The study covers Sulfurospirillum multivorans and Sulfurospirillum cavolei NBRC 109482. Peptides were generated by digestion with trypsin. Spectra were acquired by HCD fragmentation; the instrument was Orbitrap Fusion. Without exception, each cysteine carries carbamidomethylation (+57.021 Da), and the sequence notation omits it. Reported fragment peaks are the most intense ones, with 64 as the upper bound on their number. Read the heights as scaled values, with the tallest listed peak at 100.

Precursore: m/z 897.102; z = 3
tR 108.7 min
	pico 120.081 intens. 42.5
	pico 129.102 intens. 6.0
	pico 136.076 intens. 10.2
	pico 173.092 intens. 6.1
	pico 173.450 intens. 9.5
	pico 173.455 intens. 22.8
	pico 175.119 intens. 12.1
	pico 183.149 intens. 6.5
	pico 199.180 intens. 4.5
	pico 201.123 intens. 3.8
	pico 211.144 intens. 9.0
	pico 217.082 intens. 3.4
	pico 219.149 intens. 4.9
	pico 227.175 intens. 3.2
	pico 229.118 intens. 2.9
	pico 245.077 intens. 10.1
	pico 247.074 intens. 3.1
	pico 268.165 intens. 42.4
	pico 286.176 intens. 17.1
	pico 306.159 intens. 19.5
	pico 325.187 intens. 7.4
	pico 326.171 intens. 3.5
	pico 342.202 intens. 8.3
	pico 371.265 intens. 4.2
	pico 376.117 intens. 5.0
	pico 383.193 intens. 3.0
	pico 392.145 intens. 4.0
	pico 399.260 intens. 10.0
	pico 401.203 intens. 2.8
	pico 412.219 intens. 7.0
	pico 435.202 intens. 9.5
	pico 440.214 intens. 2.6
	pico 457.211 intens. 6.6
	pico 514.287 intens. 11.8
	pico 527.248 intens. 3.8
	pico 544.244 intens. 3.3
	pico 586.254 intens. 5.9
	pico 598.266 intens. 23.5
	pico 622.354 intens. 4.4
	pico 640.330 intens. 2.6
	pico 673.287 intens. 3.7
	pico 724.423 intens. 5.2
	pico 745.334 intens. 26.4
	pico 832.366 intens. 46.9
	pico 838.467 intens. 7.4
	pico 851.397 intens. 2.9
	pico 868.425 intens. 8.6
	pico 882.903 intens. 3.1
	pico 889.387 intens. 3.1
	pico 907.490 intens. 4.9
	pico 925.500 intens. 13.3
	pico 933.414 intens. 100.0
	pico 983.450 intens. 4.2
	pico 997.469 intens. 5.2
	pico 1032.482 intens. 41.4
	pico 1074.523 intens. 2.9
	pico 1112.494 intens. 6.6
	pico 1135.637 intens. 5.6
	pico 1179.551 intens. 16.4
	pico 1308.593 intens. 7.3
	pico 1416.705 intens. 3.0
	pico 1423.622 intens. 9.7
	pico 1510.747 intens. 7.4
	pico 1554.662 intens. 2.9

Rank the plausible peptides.
ATIIDPLNSPLMDEFVTSFYEMR
Estimated confidence: 99%

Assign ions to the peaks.
y7 933.414
y6 832.366
Imm-F 120.081
b3-18 268.165
y8 1032.482
y5 745.334
y4 598.266
y2 306.159
b3 286.176
y9 1179.551
b9 925.500
y1 175.119
b5 514.287
Imm-Y 136.076
internal DE 245.077
b4 399.260
y11 1423.622
y3 435.202
internal PL 211.144
internal IID 342.202
internal PLN 325.187
b8 838.467
b14 1510.747
y10 1308.593
internal PLNS 412.219
internal PLMD 457.211
internal PL-28 183.149
b2 173.092
internal PLMDE 586.254
b11 1135.637
b7 724.423
internal MDE 376.117
b9-18 907.490
internal II-28 199.180
internal PLNSPL 622.354
a4 371.265
internal DEF 392.145
internal VT 201.123
internal IDP 326.171
internal DE-28 217.082
internal II 227.175
internal MD 247.074
y14(2+) 882.903
y12 1554.662
internal ID 229.118
internal DPLN 440.214

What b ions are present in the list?
b2, b3, b4, b5, b7, b8, b9, b11 and b14.

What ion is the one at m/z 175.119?
At m/z 175.119 the ion is y1, which denotes the last residue (R), charge 1+.